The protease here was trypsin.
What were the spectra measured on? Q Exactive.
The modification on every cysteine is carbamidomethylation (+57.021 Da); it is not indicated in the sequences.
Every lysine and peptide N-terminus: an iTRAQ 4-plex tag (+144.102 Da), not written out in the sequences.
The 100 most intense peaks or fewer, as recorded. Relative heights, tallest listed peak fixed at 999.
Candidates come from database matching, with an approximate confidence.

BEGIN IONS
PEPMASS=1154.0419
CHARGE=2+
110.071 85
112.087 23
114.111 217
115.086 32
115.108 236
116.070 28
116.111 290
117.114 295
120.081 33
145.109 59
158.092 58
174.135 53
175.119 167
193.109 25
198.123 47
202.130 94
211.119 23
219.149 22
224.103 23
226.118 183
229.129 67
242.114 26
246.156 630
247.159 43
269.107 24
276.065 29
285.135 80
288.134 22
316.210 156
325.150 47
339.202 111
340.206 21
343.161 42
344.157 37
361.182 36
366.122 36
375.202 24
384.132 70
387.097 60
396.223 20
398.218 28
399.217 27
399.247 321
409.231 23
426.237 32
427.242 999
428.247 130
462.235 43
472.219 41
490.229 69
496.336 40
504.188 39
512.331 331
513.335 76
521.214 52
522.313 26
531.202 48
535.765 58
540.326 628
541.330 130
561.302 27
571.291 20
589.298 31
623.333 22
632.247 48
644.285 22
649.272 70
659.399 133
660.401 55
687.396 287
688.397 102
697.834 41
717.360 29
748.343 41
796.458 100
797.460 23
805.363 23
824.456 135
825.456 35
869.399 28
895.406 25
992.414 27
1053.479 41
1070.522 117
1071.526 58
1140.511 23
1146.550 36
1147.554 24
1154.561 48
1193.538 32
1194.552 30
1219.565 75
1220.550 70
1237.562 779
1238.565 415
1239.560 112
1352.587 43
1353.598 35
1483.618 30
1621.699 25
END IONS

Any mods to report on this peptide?
Nope.

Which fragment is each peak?
175.119 = y1+, 246.156 = y2+, 361.182 = y3+, 521.214 = y4+, 649.272 = y5+, 748.343 = y6+, 895.406 = y7+, 1053.479 = y9+, 1140.511 = y10+, 1237.562 = y11+, 1352.587 = y12+, 1483.618 = y13+, 202.130 = b1+, 427.242 = b3+, 540.326 = b4+, 687.396 = b5+, 824.456 = b6+, 1070.522 = b8+, 158.092 = y1-NH3+, 229.129 = y2-NH3+, 344.157 = y3-NH3+, 504.188 = y4-NH3+, 632.247 = y5-NH3+, 409.231 = b3-H2O+, 522.313 = b4-H2O+, 697.834 = b12-H2O++, 174.135 = a1+, 399.247 = a3+, 512.331 = a4+, 659.399 = a5+, 796.458 = a6+, 198.123 = internal PQ-CO, 224.103 = internal PSG-H2O, 226.118 = internal PQ, 242.114 = internal PSG, 269.107 = internal HM, 276.065 = internal CD, 285.135 = internal FH, 339.202 = internal PQL, 343.161 = internal PSGT, 375.202 = internal FVQ, 384.132 = internal HMD, 398.218 = internal LFH, 490.229 = internal PSGTF, 531.202 = internal FHMD, 589.298 = internal PSGTFV, 623.333 = internal PQLFH, 110.071 = imm(H), 112.087 = imm(R-NH3), 120.081 = imm(F), 145.109 = tag ion, 114.111 = reporter ion, 115.108 = reporter ion, 116.111 = reporter ion, 117.114 = reporter ion, 247.159 = y2+ isotope, 340.206 = internal PQL isotope, 428.247 = b3+ isotope, 513.335 = a4+ isotope, 541.330 = b4+ isotope, 660.401 = a5+ isotope, 688.397 = b5+ isotope, 797.460 = a6+ isotope, 825.456 = b6+ isotope, 1071.526 = b8+ isotope, 1238.565 = y11+ isotope, 1239.560 = y11+ 2nd isotope, 1353.598 = y12+ isotope

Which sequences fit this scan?
* GPQLFHMDPSGTFVQCDAR | 99%

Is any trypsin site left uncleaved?
Missed cleavages: none.

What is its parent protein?
Proteasome subunit alpha type-5 (Psma5, Q9Z2U1), residues 150 to 168.

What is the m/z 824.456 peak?
The signal at m/z 824.456 is annotated b6+: the first 6 residues (GPQLFH), charge 1+.

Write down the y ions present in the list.
y1, y2, y3, y4, y5, y6, y7, y9, y10, y11, y12 and y13.